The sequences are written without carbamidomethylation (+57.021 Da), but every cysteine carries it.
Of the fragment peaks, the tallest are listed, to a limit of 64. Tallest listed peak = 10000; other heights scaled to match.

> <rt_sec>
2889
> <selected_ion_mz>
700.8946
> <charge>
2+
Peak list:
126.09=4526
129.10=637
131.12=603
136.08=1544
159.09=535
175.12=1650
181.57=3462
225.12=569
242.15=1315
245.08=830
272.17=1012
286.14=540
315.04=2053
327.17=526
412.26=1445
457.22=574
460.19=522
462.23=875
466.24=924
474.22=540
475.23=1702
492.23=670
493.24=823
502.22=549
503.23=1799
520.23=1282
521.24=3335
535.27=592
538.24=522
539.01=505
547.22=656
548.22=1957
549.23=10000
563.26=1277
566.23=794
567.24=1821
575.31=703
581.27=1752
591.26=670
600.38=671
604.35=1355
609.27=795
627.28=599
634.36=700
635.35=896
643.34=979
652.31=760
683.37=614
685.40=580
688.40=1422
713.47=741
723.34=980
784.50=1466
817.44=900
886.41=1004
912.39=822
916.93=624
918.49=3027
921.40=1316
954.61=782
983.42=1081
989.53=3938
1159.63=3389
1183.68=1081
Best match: LQK[+42.0106]ATELITEGR (confidence 99%)
Chemical formula: C60H105N17O21; Calculated mass: 1399.7671 Da; Mass error: +5.4 ppm; Matched intensity: 28%; Bonds covered: 8 of 11; Taxon: Saccharomyces cerevisiae; Order not shown by the fragments: L1-Q2, T9-G11
Fragment ions: immonium K(ac)-NH3 at 126.09; y1 at 175.12; b2-NH3 at 225.12; b2 at 242.15; b3 at 412.26; y4 at 462.23; y5 at 575.31; y11-H2O 2+ at 635.35; y6 at 688.40; y7 at 817.44; y8 at 918.49; y9 at 989.53; y10 at 1159.63

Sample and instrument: The sample originates from Saccharomyces cerevisiae. Experimental condition: material: cells; medium: medium lacking leucine and uracil. Cleavage enzyme: trypsin. The instrument was Orbitrap Eclipse, and the fragmentation method was HCD.